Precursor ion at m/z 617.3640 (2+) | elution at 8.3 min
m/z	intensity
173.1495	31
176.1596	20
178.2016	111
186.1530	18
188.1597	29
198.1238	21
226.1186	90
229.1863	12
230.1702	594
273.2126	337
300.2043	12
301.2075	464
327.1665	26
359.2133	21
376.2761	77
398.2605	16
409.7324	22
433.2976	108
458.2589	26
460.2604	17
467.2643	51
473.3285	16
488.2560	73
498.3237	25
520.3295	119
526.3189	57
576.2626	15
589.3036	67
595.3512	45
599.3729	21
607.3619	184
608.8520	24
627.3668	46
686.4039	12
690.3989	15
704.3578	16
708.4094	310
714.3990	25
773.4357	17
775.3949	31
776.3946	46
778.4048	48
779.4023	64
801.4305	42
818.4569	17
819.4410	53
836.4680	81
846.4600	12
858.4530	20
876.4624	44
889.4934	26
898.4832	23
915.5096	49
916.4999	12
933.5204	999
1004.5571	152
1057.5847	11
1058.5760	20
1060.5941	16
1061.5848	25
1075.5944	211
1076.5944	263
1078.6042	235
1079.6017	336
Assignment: (tmt)-APQTSSGK(tmt) - 99%
Elemental formula: C47[13C]8H94N12[15N]2O17
Error: +0.3 ppm
Bond coverage: 7 of 7
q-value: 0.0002
Protein match: CapZ-interacting protein (Rcsd1, Q3UZA1)
Position in protein: 349-356
Taxon: Mus musculus
Matched peaks: 933.5204 -> y7, 230.1702 -> whole tag, 301.2075 -> b1, 273.2126 -> a1, 708.4094 -> y5, 607.3619 -> y4, 520.3295 -> y3, 433.2976 -> y2, 226.1186 -> int(PQ), 836.4680 -> y6, 376.2761 -> y1, 526.3189 -> b3, 819.4410 -> y6-NH3, 467.2643 -> y7^2, 915.5096 -> y7-H2O, 627.3668 -> b4, 801.4305 -> b6, 458.2589 -> y7-H2O^2, 327.1665 -> int(PQT), 714.3990 -> b5, 498.3237 -> a3, 608.8520 -> p-NH3^2, 409.7324 -> y6-H2O^2, 198.1238 -> int(PQ-CO), 599.3729 -> a4, 858.4530 -> b7, 773.4357 -> a6, 818.4569 -> y6-H2O, 398.2605 -> b2, 690.3989 -> y5-H2O, 916.4999 -> y7-NH3, 686.4039 -> a5

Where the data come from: Sample from Mus musculus. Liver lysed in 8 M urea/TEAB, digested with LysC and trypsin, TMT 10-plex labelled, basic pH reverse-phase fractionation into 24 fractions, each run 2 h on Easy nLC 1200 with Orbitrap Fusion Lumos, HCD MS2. The sample: run type: fraction series; material: liver; genotype: Hlcs floxed; time: 24 h fasted; tmt mix: eGFP-injected control and iCre-injected Hlcs liver knockout; fraction: 1. The protease here was trypsin. Note that the data were acquired on Orbitrap Fusion Lumos with HCD fragmentation.